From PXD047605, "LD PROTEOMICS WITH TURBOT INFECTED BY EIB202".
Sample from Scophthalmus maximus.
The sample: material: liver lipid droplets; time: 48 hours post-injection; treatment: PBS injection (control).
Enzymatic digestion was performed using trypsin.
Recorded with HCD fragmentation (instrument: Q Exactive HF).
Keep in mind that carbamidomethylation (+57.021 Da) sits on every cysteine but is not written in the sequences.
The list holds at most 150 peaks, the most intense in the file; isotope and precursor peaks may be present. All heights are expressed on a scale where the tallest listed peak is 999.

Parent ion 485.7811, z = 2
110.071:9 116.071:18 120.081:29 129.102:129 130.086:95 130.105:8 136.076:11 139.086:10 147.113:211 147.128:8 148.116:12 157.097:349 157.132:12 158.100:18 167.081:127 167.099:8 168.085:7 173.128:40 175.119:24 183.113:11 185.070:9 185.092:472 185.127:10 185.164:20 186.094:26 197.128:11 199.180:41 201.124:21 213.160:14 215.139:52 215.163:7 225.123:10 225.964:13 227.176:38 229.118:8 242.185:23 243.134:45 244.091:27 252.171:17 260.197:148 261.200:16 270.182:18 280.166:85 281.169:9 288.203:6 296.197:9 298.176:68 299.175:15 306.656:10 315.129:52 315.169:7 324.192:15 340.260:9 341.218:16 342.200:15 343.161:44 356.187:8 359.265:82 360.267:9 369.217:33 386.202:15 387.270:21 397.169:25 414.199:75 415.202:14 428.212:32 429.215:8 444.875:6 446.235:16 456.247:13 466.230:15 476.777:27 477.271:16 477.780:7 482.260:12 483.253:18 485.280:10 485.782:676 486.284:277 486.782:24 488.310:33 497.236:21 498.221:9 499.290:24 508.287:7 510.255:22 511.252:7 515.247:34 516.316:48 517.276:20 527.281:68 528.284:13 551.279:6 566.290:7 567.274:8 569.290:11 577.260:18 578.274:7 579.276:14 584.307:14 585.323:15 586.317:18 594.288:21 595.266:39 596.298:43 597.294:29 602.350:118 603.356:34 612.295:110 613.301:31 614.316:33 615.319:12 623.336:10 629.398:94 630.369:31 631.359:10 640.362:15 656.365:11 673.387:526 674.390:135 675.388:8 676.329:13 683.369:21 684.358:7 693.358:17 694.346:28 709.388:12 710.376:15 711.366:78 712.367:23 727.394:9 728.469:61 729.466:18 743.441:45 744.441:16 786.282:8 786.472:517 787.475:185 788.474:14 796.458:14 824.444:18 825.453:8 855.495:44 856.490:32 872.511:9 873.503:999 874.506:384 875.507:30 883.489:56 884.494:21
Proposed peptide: PSAASPTVIK [50%] or SPAASPTVIK [20%] or PSLLTPSGAK [5%]
Interpreted peaks under the best match:
m/z 129.102: y1-H2O
m/z 130.086: y1-NH3
m/z 130.105: y1-H2O iso1
m/z 147.113: y1
m/z 148.116: y1 iso1
m/z 157.097: a2
m/z 158.100: a2 iso1
m/z 167.081: b2-H2O
m/z 168.085: b2-H2O iso1
m/z 173.128: int TV-CO
m/z 183.113: int TV-H2O
m/z 185.092: b2
m/z 185.164: int VI-CO
m/z 186.094: b2 iso1
m/z 201.124: int TV
m/z 213.160: int VI
m/z 242.185: y2-H2O
m/z 260.197: y2
m/z 261.200: y2 iso1
m/z 270.182: y5-H2O 2+
m/z 280.166: int PTV-H2O
m/z 281.169: int PTV-H2O iso1
m/z 298.176: int PTV
m/z 359.265: y3
m/z 360.267: y3 iso1
m/z 386.202: a5
m/z 414.199: b5
m/z 415.202: b5 iso1
m/z 476.777: precursor-H2O 2+
m/z 477.271: precursor-NH3 2+
m/z 483.253: a6
m/z 485.782: precursor 2+
m/z 486.284: precursor 2+ iso1
m/z 486.782: precursor 2+ iso2
m/z 511.252: b6
m/z 584.307: a7
m/z 594.288: b7-H2O
m/z 612.295: b7
m/z 613.301: b7 iso1
m/z 683.369: a8
m/z 693.358: b8-H2O
m/z 711.366: b8
m/z 712.367: b8 iso1
m/z 786.472: y8
m/z 787.475: y8 iso1
m/z 788.474: y8 iso2
m/z 796.458: a9
m/z 824.444: b9
m/z 825.453: b9 iso1
m/z 855.495: y9-H2O
m/z 856.490: y9-H2O iso1
m/z 873.503: y9
m/z 874.506: y9 iso1
m/z 875.507: y9 iso2
Likely also present: ELVLEVIR, charge 2, m/z 485.80; its peaks: y1 175.119, b2 243.134, y2 288.203, b3 342.200, y3 387.270, y4 516.316, y5 629.398, y6 728.469